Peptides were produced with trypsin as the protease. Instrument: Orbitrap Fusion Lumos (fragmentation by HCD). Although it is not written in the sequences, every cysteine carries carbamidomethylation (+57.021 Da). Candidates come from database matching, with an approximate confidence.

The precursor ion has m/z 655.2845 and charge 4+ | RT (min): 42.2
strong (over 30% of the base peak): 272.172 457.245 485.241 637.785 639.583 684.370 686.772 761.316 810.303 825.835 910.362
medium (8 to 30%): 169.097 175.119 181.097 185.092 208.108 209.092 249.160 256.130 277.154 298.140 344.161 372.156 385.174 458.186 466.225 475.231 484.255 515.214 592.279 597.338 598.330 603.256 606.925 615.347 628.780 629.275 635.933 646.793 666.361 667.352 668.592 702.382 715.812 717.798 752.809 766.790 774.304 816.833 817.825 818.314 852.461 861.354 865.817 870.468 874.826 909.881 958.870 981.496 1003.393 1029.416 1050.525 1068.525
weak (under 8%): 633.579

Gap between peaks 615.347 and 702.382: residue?
That is a gap of 87.035, so it matches serine (S) (residue mass 87.032).

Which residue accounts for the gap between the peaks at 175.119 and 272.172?
Taking the difference yields 97.053, in agreement with proline (P), residue mass 97.053.

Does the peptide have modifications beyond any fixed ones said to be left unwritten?
Yes, the peptide bears phosphorylation on S19.

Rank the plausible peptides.
QPYLLSPAESCPMDHHRCS[+79.9663]PR - confident

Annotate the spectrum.
175.119 y1+, 272.172 y2+, 1029.416 y7+, 515.214 y7++, 686.772 y10++, 458.186 y10+++, 766.790 y11++, 810.303 y12++, 874.826 y13++, 958.870 y15++, 639.583 y15+++, 668.592 y16+++, 615.347 b5+, 702.382 b6+, 870.468 b8+, 466.225 y7-H3PO4++, 637.785 y10-H3PO4++, 717.798 y11-H3PO4++, 761.316 y12-H3PO4++, 825.835 y13-H3PO4++, 865.817 y13-H2O++, 861.354 y14-H3PO4++, 909.881 y15-H3PO4++, 208.108 b2-H2O+, 209.092 b2-NH3+, 372.156 b3-NH3+, 484.255 b4-H2O+, 485.241 b4-NH3+, 597.338 b5-H2O+, 598.330 b5-NH3+, 684.370 b6-H2O+, 852.461 b8-H2O+, 981.496 b9-H2O+, 1068.525 b10-H2O+, 169.097 int PA, 185.092 int SP, 249.160 int YL-CO, 256.130 int SPA, 277.154 int YL, 298.140 int PAE, 385.174 int SPAE

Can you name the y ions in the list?
y1, y2, y7, y10, y11, y12, y13, y15 and y16.

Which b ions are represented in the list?
b5, b6 and b8.

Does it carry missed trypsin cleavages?
Missed sites: 1, after R17.